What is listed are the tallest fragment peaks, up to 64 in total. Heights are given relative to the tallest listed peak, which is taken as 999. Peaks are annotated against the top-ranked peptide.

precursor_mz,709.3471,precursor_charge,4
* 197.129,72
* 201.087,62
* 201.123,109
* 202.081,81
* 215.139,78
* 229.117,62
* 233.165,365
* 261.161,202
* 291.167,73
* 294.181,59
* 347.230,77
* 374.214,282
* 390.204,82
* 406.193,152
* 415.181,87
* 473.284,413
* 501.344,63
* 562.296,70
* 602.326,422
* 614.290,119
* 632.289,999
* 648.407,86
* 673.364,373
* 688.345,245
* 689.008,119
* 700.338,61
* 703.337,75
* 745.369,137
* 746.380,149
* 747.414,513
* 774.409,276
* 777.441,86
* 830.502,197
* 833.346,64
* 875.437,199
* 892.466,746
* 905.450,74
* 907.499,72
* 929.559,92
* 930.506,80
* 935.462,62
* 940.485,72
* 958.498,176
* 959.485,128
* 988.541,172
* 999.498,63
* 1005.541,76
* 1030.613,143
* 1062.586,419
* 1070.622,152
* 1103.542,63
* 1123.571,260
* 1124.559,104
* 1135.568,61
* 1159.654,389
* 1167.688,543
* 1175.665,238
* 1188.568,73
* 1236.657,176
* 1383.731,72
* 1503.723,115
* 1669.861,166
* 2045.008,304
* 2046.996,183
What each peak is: y3 +AQR 374.214 | y4 +V 473.284 | y5 +E 602.326 | y6 +A 673.364 | y7 +T 774.409 | y8 +M 905.450
Match: AVDDLTQSTNSIHGYVLDMTAEVAQR
P(correct): 60%
Could also be: something unlisted 40%

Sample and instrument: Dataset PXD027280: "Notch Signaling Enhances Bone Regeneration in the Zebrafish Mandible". The sample was prepared from Danio rerio. Sample conditions: material: regenerating mandible tissue. Proteins were digested with trypsin. Instrument = Q Exactive HF. Note that fragments of known charge are reported as if singly charged.